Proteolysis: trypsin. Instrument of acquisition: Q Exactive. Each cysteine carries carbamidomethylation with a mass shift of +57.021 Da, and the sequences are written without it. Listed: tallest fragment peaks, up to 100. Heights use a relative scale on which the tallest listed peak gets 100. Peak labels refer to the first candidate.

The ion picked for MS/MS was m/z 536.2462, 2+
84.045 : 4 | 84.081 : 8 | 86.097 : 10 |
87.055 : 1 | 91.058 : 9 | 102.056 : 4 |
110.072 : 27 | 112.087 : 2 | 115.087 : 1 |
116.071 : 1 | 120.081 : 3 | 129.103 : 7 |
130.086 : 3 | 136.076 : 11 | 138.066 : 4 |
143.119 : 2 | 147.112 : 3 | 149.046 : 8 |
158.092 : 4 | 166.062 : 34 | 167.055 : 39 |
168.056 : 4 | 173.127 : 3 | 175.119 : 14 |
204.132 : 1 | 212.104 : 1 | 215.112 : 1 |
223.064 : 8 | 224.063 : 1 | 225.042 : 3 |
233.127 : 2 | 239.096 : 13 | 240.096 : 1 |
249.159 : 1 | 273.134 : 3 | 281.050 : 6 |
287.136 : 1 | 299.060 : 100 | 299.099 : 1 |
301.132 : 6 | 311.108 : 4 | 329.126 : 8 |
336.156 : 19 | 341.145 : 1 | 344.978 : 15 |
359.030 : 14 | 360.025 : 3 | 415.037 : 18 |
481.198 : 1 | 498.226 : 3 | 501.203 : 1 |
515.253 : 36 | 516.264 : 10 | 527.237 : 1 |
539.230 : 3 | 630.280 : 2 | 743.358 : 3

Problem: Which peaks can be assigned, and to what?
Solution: 175.119 -> y1 +R; 515.253 -> y4 +PNE; 630.280 -> y5 +D; 743.358 -> y6 +L; 166.062 -> b1 +(fo)-H; 329.126 -> b2 +Y; 158.092 -> y1-NH3; 287.136 -> y2-NH3; 498.226 -> y4-NH3; 311.108 -> b2-H2O; 539.230 -> b4-H2O; 138.066 -> a1; 301.132 -> a2; 527.237 -> precursor-H2O^2+; 341.145 -> int. PNE; 84.045 -> imm(E-H2O); 86.097 -> imm(L/I); 87.055 -> imm(N); 102.056 -> imm(E); 110.072 -> imm(H); 112.087 -> imm(R-NH3); 136.076 -> imm(Y)

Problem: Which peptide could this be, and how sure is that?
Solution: (fo)-HYLDPNER - 0.90

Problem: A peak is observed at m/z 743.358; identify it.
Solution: That's y6 at m/z 743.358, in other words the last 6 residues (LDPNER), charge 1+.

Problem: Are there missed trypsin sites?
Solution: Zero.